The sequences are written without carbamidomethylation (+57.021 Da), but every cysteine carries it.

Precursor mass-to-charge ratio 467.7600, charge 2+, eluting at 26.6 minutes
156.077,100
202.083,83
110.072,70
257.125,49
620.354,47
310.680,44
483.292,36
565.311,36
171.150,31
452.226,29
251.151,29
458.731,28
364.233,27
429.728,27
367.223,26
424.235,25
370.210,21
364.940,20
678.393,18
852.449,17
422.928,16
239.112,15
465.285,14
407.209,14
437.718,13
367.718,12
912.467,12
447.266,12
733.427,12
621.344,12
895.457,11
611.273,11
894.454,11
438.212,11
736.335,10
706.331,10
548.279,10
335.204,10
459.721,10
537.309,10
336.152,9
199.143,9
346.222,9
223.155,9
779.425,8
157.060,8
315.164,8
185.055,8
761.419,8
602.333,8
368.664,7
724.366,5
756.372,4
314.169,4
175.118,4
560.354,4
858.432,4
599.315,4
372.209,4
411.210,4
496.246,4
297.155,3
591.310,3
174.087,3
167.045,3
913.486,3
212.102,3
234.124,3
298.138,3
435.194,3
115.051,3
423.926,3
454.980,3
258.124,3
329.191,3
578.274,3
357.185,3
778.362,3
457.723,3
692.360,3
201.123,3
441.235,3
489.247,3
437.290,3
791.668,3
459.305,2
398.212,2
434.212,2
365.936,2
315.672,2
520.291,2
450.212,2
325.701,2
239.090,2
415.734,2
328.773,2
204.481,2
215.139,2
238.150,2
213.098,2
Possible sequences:
1. SNLHLITH | 0.99
Mods: none
Molecular formula: C41H67N13O12
Monoisotopic mass: 933.5032 Da
Precursor mass error: +2.4 ppm
Matched intensity: 58%
Backbone bonds with an ion: 6 of 7
Protein match: Zinc finger protein 597 (ZNF597, Q96LX8)
Position in protein: 408-415
Species: Homo sapiens
Residues whose order the peaks leave open: S1-N2
Peak labels:
110.072  immonium H
156.077  y1
174.087  a2
185.055  b2-17
202.083  b2
215.139  internal-IT
223.155  internal-LH-28
239.112  y2-18
251.151  internal-LH
257.125  y2
297.155  b3-18
298.138  b3-17
310.680  y5^2+
315.164  b3
364.233  internal-LHL
367.223  y6^2+
370.210  y3
415.734  y7-17^2+
424.235  a4
434.212  b4-18
452.226  b4
465.285  y4-18
483.292  y4
548.279  b5-17
565.311  b5
620.354  y5
678.393  b6

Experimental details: Derived from Homo sapiens. Fragmentation = HCD.